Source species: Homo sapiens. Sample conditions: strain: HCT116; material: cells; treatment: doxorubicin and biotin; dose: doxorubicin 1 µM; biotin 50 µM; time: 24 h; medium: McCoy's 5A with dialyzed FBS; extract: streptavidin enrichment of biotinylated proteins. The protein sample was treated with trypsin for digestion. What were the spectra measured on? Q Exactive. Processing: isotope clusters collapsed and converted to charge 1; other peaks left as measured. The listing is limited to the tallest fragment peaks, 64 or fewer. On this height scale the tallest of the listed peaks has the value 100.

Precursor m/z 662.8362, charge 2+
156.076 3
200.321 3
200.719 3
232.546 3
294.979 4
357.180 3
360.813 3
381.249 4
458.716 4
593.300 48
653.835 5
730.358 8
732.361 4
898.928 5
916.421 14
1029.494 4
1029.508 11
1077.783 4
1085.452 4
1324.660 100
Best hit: [Gln->pyro-Glu]-QAILGEHPSSFR
P(correct): 0.90
Modifications: cyclisation to pyroglutamate on the N-terminus
Formula: C59H89N17O18
Calculated monoisotopic mass: 1323.6571 Da
Error: +0.5 ppm
Cleavages seen: 4 of 11
Peak identities:
156.076 3 ?
200.321 3 ?
200.719 3 ?
232.546 3 ?
294.979 4 ?
357.180 3 ?
360.813 3 ?
381.249 4 ?
458.716 4 y8++
593.300 48 y5
653.835 5 ?
730.358 8 y6
732.361 4 b7
898.928 5 ?
916.421 14 y8
1029.494 4 ?
1029.508 11 y9
1077.783 4 ?
1085.452 4 ?
1324.660 100 prec